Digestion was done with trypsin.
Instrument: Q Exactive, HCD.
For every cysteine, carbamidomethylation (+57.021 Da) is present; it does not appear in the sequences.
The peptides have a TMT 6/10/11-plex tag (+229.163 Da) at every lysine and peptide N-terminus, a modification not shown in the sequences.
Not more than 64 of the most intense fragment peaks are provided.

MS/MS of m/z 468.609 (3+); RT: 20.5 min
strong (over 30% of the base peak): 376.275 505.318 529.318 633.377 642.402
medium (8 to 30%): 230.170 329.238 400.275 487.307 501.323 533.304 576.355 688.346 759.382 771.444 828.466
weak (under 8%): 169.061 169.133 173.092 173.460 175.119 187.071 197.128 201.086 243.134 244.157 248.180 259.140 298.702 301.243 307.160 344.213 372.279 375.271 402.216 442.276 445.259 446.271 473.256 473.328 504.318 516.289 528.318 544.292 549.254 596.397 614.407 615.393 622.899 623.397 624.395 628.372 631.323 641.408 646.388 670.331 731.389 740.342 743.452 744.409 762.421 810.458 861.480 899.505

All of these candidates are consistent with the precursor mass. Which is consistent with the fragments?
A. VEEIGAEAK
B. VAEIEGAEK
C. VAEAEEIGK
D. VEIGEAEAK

B, i.e. VAEIEGAEK. b and y ion matches: 4 for A, 12 for B, 4 for C and 4 for D.

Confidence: 99%
Identified fragments: 169.061 -> int(EG-H2O), 173.092 -> int(AE-CO), 187.071 -> int(EG), 201.086 -> int(AE), 230.170 -> whole tag, 243.134 -> int(EI), 244.157 -> y2-H2O++, 301.243 -> a1+, 329.238 -> b1+, 372.279 -> a2+, 376.275 -> y1+, 400.275 -> b2+, 487.307 -> y2-H2O+, 501.323 -> a3+, 505.318 -> y2+, 529.318 -> b3+, 576.355 -> y3+, 614.407 -> a4+, 624.395 -> b4-H2O+, 633.377 -> y4+, 642.402 -> b4+, 743.452 -> a5+, 744.409 -> y5-H2O+, 762.421 -> y5+, 771.444 -> b5+, 810.458 -> b6-H2O+, 828.466 -> b6+, 899.505 -> b7+